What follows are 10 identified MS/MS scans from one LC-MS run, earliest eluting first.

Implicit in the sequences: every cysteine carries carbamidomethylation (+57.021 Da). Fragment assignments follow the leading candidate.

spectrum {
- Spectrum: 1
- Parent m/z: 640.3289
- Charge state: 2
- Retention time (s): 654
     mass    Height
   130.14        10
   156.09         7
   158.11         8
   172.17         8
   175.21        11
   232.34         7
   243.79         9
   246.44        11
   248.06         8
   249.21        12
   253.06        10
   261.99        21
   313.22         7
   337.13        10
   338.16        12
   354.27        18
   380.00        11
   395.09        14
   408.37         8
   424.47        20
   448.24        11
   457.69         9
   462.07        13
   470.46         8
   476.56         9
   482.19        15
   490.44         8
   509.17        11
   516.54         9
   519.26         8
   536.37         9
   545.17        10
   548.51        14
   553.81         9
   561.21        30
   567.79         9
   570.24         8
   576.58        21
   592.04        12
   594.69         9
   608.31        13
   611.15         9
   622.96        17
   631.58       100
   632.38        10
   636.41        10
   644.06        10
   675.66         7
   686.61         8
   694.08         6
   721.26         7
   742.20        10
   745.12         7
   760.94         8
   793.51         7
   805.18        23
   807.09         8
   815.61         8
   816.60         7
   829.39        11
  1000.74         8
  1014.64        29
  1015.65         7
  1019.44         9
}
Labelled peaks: y_1-NH3 158.11; y_1 175.21; y_2 246.44; b_2-H2O 248.06; b_2-NH3 249.21; b_3 337.13; y_8++ 408.37; b_4-NH3 448.24; b_5-NH3 519.26; b_5 536.37; y_11++ 576.58; y_8 815.61; y_10 1014.64; y_10 iso1 1015.65
Top candidate: QHAQALANAEAR
Confidence: 99%
Alternative assignments: none found
Precursor neutral mass: 1278.643 Da

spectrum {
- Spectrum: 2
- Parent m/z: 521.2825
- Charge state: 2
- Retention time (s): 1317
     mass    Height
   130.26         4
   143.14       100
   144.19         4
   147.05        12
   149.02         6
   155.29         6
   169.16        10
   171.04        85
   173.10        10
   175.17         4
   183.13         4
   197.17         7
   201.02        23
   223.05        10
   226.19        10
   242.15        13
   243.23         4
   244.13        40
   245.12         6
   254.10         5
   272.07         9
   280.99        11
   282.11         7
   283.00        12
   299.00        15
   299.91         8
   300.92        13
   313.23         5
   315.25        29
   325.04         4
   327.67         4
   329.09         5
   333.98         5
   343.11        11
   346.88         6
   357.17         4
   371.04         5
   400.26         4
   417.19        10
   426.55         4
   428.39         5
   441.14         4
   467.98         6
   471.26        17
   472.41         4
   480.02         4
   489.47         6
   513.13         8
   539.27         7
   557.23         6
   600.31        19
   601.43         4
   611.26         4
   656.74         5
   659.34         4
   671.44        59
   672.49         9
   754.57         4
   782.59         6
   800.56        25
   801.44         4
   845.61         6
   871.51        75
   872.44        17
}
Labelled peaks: a_2 143.14; y_1 147.05; b_2 171.04; y_2-H2O 226.19; b_3 242.15; y_2 244.13; y_6++ 300.92; y_3 315.25; a_4 343.11; b_4 371.04; y_5 471.26; y_5 iso1 472.41; y_6 600.31; y_6 iso1 601.43; y_7 671.44; y_7 iso1 672.49; y_8 800.56; y_8 iso1 801.44; y_9 871.51; y_9 iso1 872.44
Top candidate: AVAEAEGVAPK
Confidence: 99%
Alternative assignments: none found
Precursor neutral mass: 1040.550 Da

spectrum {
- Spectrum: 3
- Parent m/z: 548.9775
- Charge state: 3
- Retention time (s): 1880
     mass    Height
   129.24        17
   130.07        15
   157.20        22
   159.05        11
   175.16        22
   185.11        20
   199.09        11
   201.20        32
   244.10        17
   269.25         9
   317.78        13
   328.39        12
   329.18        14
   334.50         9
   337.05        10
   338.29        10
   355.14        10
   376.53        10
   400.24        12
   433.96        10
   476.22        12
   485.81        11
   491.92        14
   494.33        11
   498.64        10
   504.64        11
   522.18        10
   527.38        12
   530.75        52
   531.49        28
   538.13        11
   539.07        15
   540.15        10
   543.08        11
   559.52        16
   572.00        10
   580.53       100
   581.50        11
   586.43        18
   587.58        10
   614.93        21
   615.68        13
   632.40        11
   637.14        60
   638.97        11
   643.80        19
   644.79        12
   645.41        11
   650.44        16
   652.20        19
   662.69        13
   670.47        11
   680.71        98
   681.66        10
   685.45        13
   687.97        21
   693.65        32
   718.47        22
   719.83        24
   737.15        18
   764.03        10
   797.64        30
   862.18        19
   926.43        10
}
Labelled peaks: y_2-NH3 201.20; b_4-H2O 355.14; y_10++ 530.75; p-H2O+++ 543.08; y_11++ 580.53; y_12++ 637.14; b_13++ 650.44; y_13++ 680.71; y_14++ 737.15
Top candidate: GDLSLVGPRPHAVQAK
Confidence: 90%
Alternative assignments: none found
Precursor neutral mass: 1643.911 Da

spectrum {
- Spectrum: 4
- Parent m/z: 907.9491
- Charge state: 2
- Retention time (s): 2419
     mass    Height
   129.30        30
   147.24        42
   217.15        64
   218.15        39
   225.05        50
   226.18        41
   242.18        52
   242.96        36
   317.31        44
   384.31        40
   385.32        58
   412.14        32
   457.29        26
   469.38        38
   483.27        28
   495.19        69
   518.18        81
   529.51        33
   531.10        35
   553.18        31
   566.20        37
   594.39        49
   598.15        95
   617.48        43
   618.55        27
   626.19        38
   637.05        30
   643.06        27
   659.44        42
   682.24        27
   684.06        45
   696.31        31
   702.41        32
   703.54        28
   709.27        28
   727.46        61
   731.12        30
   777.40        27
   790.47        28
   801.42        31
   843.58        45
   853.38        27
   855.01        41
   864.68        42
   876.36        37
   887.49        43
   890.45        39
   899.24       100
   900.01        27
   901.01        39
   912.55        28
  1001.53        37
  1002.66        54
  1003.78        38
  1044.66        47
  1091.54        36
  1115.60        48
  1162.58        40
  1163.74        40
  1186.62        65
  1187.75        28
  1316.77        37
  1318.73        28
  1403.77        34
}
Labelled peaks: y_1-H2O 129.30; y_1 147.24; y_3-H2O 385.32; b_4-NH3 412.14; y_4 518.18; y_5 617.48; b_7-H2O 682.24; y_7 801.42; p-H2O++ 899.24; y_8-NH3 912.55; y_9 1044.66; y_10 1115.60; y_11 1186.62; y_11 iso1 1187.75
Top candidate: QNEGTVAADQALVDQQK
Confidence: 99%
Alternative assignments: none found
Precursor neutral mass: 1813.884 Da

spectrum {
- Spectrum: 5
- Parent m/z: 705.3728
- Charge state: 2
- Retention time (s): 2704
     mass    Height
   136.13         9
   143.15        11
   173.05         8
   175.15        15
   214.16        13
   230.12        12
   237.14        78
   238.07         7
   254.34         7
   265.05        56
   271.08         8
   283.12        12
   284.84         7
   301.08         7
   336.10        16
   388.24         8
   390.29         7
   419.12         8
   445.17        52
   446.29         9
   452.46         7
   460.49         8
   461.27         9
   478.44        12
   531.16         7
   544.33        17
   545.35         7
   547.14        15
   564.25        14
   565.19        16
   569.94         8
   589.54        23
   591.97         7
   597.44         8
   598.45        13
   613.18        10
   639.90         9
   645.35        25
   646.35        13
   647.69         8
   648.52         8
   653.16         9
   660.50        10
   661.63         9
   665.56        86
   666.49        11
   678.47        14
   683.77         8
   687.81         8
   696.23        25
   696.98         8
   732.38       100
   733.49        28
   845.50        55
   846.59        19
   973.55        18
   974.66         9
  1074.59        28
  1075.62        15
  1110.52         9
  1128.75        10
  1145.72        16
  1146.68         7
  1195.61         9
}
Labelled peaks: imm. Y 136.13; y_1 175.15; a_2 237.14; b_2 265.05; b_3 336.10; y_3 388.24; b_4-H2O 419.12; y_4 445.17; y_4 iso1 446.29; y_9-H2O++ 478.44; y_5 544.33; y_5 iso1 545.35; b_5 565.19; y_6 645.35; y_6 iso1 646.35; b_6 678.47; p-H2O++ 696.23; y_7 732.38; y_7 iso1 733.49; y_8 845.50; y_8 iso1 846.59; y_9 973.55; y_9 iso1 974.66; y_10 1074.59; y_10 iso1 1075.62; y_11 1145.72; y_11 iso1 1146.68
Top candidate: TYATQLSTVGNVR
Confidence: 99%
Alternative assignments: none found
Precursor neutral mass: 1408.731 Da

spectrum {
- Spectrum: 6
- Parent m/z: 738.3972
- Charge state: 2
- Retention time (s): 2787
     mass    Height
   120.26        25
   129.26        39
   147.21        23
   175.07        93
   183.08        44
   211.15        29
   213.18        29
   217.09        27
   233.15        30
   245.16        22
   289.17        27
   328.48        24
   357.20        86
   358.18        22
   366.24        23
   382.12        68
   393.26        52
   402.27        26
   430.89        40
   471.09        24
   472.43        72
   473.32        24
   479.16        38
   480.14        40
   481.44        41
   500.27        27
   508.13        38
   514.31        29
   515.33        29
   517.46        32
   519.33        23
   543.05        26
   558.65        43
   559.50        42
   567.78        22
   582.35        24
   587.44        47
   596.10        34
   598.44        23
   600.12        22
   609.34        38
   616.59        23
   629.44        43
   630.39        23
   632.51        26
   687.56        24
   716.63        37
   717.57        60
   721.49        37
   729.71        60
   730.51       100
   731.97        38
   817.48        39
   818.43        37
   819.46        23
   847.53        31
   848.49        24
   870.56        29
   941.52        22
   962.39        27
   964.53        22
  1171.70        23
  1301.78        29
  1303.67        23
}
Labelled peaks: y_1 175.07; a_2 217.09; b_2 245.16; y_2-NH3 289.17; y_4-H2O 500.27; b_4 514.31; y_11++ 616.59; b_5 629.44; b_5 iso1 630.39; p-H2O++ 729.71; y_8 847.53; b_9-NH3 941.52; y_9 962.39; b_12 1301.78
Top candidate: IMIRDGANSLVMR
Confidence: 98%
Alternative assignments: none found
Precursor neutral mass: 1474.780 Da

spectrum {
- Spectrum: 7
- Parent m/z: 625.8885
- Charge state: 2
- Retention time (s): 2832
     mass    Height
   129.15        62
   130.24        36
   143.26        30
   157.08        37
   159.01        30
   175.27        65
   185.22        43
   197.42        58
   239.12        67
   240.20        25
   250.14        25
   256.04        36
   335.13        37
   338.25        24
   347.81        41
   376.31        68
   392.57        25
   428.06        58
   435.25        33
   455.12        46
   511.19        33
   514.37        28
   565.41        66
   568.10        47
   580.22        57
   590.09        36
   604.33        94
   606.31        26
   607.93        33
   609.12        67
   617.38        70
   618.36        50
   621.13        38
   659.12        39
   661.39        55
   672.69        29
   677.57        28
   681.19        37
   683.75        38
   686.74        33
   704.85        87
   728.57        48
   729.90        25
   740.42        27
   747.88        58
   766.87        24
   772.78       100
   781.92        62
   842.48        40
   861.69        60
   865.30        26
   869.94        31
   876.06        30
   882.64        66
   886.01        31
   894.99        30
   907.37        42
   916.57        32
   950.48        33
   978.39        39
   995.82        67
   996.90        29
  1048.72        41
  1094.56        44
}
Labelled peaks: y_1 175.27; b_5 565.41; p-H2O++ 617.38; y_7 686.74; y_9 882.64; y_10 995.82; y_10 iso1 996.90
Top candidate: VRLPVQLGGGVR
Confidence: 90%
Alternative assignments: none found
Precursor neutral mass: 1249.762 Da

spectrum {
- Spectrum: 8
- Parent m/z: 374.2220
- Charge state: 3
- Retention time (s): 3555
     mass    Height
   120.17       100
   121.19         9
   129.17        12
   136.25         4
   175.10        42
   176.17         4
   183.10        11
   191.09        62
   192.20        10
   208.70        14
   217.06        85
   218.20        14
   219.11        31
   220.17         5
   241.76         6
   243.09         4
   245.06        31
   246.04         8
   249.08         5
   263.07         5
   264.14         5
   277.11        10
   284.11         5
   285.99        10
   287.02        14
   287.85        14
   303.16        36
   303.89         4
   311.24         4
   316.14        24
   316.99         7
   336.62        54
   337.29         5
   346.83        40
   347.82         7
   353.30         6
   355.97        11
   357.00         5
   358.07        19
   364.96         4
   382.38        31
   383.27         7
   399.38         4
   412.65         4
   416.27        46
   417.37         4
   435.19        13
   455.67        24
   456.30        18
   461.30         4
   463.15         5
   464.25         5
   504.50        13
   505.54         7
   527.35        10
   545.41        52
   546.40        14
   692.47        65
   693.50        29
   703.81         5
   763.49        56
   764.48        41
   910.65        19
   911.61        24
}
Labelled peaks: imm. F 120.17; y_1 175.10; a_2 183.10; y_3++ 208.70; y_2 303.16; y_8+++ 336.62; y_5++ 346.83; b_6++ 353.30; b_3 358.07; y_6++ 382.38; y_3-NH3 399.38; y_3 416.27; y_3 iso1 417.37; y_7++ 455.67; y_8++ 504.50; y_4-H2O 527.35; y_4 545.41; y_4 iso1 546.40; y_5 692.47; y_5 iso1 693.50; y_6 763.49; y_7 910.65
Top candidate: LPFAFELKR
Confidence: 99%
Alternative assignments: none found
Precursor neutral mass: 1119.644 Da

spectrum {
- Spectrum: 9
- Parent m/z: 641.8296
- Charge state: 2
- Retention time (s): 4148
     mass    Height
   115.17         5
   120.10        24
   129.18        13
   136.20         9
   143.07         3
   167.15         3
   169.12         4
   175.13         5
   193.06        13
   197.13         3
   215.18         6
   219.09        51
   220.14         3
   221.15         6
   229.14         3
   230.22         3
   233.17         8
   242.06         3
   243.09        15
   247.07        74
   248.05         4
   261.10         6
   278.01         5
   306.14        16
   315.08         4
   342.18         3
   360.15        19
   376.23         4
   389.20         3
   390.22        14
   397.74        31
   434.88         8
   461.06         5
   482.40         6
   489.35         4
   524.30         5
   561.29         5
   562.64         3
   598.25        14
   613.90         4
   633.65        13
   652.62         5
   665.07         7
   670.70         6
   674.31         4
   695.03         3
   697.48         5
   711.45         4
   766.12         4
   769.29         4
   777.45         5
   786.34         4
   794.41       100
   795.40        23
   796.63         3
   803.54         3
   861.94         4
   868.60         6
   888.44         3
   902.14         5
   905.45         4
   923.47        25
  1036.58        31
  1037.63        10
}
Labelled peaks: imm. F 120.10; imm. Y 136.20; y_1 175.13; a_2 219.09; b_2-H2O 229.14; b_2 247.07; y_2 306.14; b_3-H2O 342.18; b_3 360.15; y_6++ 397.74; b_4 489.35; y_4 598.25; p-NH3++ 633.65; y_6 794.41; y_6 iso1 795.40; y_7-H2O 905.45; y_7 923.47; y_8 1036.58; y_8 iso1 1037.63
Top candidate: VFLEPVYEMR
Confidence: 99%
Alternative assignments: none found
Precursor neutral mass: 1281.645 Da

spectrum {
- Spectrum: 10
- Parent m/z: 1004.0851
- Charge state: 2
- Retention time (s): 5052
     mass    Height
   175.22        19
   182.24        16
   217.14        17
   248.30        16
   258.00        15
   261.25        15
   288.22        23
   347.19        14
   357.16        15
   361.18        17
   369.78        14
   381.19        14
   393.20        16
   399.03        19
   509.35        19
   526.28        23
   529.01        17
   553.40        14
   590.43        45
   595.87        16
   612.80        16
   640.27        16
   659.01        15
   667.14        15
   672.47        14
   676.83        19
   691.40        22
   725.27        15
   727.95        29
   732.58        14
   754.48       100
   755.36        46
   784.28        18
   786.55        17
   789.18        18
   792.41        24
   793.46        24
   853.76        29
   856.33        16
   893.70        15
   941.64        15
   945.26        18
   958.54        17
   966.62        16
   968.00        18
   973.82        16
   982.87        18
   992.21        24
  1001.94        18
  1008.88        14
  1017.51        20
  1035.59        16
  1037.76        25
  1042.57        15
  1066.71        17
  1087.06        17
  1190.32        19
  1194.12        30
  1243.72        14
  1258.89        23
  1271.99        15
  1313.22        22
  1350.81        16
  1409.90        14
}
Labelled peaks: y_1 175.22; y_2 288.22; b_5-H2O 526.28; y_14++ 732.58; y_7 754.48; y_7 iso1 755.36; y_8 853.76; y_9 966.62; y_10 1037.76; y_13 or b_13 1350.81
Top candidate: LTVETIQNAALVPNAAILR
Confidence: 90%
Alternative assignments: none found
Precursor neutral mass: 2006.156 Da

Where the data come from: Source species: Methylorubrum extorquens PA1. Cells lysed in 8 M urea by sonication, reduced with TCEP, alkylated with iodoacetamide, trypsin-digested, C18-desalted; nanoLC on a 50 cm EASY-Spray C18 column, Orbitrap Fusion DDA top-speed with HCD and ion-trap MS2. Sample details: strain: PA1; material: bacterial cells. Protease: trypsin. Recorded with HCD fragmentation (instrument: Orbitrap Fusion). Fragment tolerance: 0.5 m/z.